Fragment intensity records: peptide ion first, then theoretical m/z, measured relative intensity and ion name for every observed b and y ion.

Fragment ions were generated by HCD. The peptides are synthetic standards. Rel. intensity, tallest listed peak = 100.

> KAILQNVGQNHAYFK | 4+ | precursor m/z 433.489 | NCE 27
(147.113,10) (y1)
(200.139,2) (b2)
(277.687,5) (b5++)
(294.181,11) (y2)
(313.223,32) (b3)
(334.708,3) (b6++)
(390.195,6) (y6++)
(426.307,37) (b4)
(454.225,3) (y7++)
(457.245,7) (y3)
(482.735,100) (y8++)
(528.282,8) (y4)
(532.270,19) (y9++)
(554.366,14) (b5)
(589.291,15) (y10++)
(665.341,6) (y5)
(668.409,22) (b6)
(779.383,12) (y6)
(964.464,13) (y8)

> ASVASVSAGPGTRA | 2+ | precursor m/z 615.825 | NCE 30
(159.076,8) (b2)
(246.156,2) (y2)
(258.145,23) (b3)
(329.182,13) (b4)
(408.222,11) (y9++)
(416.214,7) (b5)
(501.278,18) (y5)
(515.282,2) (b6)
(558.299,50) (y6)
(571.302,3) (b13++)
(629.337,32) (y7)
(716.369,100) (y8)
(815.437,27) (y9)
(884.447,4) (b11)
(902.469,63) (y10)
(973.506,37) (y11)
(1072.575,3) (y12)

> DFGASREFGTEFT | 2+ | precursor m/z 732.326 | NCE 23
(120.066,11) (y1)
(263.103,19) (b2)
(267.134,94) (y2)
(320.124,20) (b3)
(391.161,16) (b4)
(396.177,12) (y3)
(455.706,2) (b8++)
(478.193,3) (b5)
(484.217,2) (b9++)
(497.224,4) (y4)
(534.741,11) (b10++)
(554.246,13) (y5)
(572.767,1) (y10++)
(599.262,76) (b11++)
(601.278,11) (y11++)
(634.294,7) (b6)
(672.796,47) (b12++)
(674.812,3) (y12++)
(701.314,14) (y6)
(763.337,19) (b7)
(830.357,2) (y7)
(910.405,44) (b8)
(967.427,13) (b9)
(986.458,4) (y8)
(1068.474,30) (b10)
(1073.490,17) (y9)
(1144.527,4) (y10)
(1197.517,100) (b11)
(1201.548,14) (y11)
(1344.585,4) (b12)

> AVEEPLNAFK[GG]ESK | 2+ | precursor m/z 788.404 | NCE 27
(147.113,2) (y1)
(171.113,25) (b2)
(234.145,6) (y2)
(300.155,20) (b3)
(363.187,4) (y3)
(429.198,16) (b4)
(469.241,1) (y7++)
(526.251,2) (b5)
(574.309,49) (y9++)
(605.325,8) (y4)
(638.830,8) (y10++)
(639.335,4) (b6)
(703.352,9) (y11++)
(752.394,13) (y5)
(752.886,3) (y12++)
(753.378,5) (b7)
(823.431,12) (y6)
(824.415,5) (b8)
(937.474,18) (y7)
(971.483,1) (b9)
(1050.558,7) (y8)
(1147.611,100) (y9)
(1213.621,2) (b10)
(1276.653,13) (y10)
(1342.664,2) (b11)
(1405.696,12) (y11)

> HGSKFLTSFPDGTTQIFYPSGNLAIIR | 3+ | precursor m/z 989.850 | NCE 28
(175.119,5) (y1)
(195.088,3) (b2)
(288.203,2) (y2)
(401.287,1) (y3)
(470.782,10) (y9++)
(472.324,2) (y4)
(552.314,5) (y10++)
(609.301,3) (b11++)
(637.812,1) (b12++)
(670.367,5) (b6)
(688.336,2) (b13++)
(738.859,3) (b14++)
(756.473,4) (y7)
(771.415,3) (b7)
(802.889,16) (b15++)
(843.505,7) (y8)
(858.447,4) (b8)
(859.431,13) (b16++)
(932.965,6) (b17++)
(940.557,100) (y9)
(982.018,3) (y18++)
(1005.515,15) (b9)
(1014.497,3) (b18++)
(1102.568,1) (b10)
(1103.621,34) (y10)
(1217.595,4) (b11)
(1248.613,1) (b23++)
(1250.689,42) (y11)
(1274.616,2) (b12)
(1363.773,10) (y12)
(1375.664,2) (b13)
(1476.712,1) (b14)
(1491.832,3) (y13)
(1604.770,1) (b15)

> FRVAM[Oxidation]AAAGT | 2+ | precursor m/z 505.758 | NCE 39
(120.066,100) (y1)
(177.087,45) (y2)
(248.124,2) (y3)
(304.177,12) (b2)
(311.163,38) (b5++)
(346.681,19) (b6++)
(382.200,5) (b7++)
(474.282,17) (b4)
(621.318,29) (b5)
(692.355,62) (b6)
(763.392,26) (b7)
(834.429,12) (b8)
(891.451,5) (b9)

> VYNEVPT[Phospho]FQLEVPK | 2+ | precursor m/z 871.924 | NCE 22
(244.166,24) (y2)
(263.139,4) (b2)
(343.234,8) (y3)
(377.182,5) (b3)
(472.277,3) (y4)
(506.225,35) (b4)
(569.781,4) (y9++)
(585.361,4) (y5)
(605.293,56) (b5)
(619.315,2) (y10++)
(713.419,4) (y6)
(740.858,9) (y12++)
(822.389,2) (y13++)
(860.488,2) (y7)
(1138.554,100) (y9)
(1237.623,11) (y10)
(1400.613,2) (b11)
(1480.708,2) (y12)
(1499.682,5) (b12)

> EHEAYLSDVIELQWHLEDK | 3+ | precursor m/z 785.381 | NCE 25
(147.113,8) (y1)
(262.140,23) (y2)
(267.109,54) (b2)
(391.182,8) (y3)
(396.151,31) (b3)
(467.188,15) (b4)
(504.266,15) (y4)
(522.735,8) (b9++)
(534.777,15) (y8++)
(599.299,15) (y9++)
(641.325,23) (y5)
(643.799,15) (b11++)
(655.841,15) (y10++)
(705.375,15) (y11++)
(743.336,8) (b6)
(806.404,15) (y13++)
(827.405,31) (y6)
(862.946,23) (y14++)
(944.478,38) (y15++)
(945.395,23) (b8)
(955.463,31) (y7)
(979.997,54) (y16++)
(1044.518,100) (y17++)
(1047.002,15) (b17++)
(1068.547,23) (y8)
(1157.547,15) (b10)
(1197.590,23) (y9)
(1286.590,15) (b11)
(1310.674,15) (y10)

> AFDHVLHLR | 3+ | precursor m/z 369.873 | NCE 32
(175.119,45) (y1)
(213.135,9) (y3++)
(219.113,4) (b2)
(269.677,2) (y4++)
(288.203,27) (y2)
(319.211,2) (y5++)
(387.740,33) (y6++)
(425.262,44) (y3)
(445.254,13) (y7++)
(471.199,4) (b4)
(518.788,4) (y8++)
(538.346,100) (y4)
(570.267,2) (b5)
(637.414,78) (y5)
(774.473,7) (y6)
(889.500,2) (y7)

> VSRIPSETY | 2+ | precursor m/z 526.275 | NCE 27
(182.081,62) (y1)
(187.108,2) (b2)
(277.176,2) (b5++)
(283.129,55) (y2)
(320.692,2) (b6++)
(343.209,9) (b3)
(385.214,10) (b7++)
(412.171,1) (y3)
(435.738,29) (b8++)
(456.293,25) (b4)
(553.346,4) (b5)
(596.256,14) (y5)
(640.378,14) (b6)
(709.340,2) (y6)
(769.420,100) (b7)
(865.441,5) (y7)
(870.468,68) (b8)
(952.473,11) (y8)